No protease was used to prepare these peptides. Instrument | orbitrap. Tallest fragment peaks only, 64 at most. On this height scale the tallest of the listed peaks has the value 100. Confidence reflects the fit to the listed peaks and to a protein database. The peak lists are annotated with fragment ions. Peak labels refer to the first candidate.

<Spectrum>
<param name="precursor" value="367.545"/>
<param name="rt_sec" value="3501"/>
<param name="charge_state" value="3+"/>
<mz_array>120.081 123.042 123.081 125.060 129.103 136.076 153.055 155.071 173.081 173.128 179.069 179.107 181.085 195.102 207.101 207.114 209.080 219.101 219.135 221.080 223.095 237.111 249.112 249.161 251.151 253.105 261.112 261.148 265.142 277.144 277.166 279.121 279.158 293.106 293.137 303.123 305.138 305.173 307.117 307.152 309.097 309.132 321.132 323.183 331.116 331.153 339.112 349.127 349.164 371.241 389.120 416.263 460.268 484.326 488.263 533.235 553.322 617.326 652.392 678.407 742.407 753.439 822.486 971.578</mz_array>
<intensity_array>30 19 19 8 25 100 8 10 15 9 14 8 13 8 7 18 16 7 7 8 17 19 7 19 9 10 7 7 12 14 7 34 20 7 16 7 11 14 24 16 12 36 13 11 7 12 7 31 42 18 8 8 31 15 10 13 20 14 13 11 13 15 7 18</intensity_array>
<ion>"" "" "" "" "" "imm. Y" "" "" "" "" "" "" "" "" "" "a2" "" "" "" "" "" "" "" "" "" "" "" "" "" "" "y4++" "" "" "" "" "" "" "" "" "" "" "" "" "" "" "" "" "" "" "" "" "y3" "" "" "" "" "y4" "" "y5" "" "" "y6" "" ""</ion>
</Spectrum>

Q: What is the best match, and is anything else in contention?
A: AYLTVHQRI
Chance of being right: 0.99
Other possibilities: -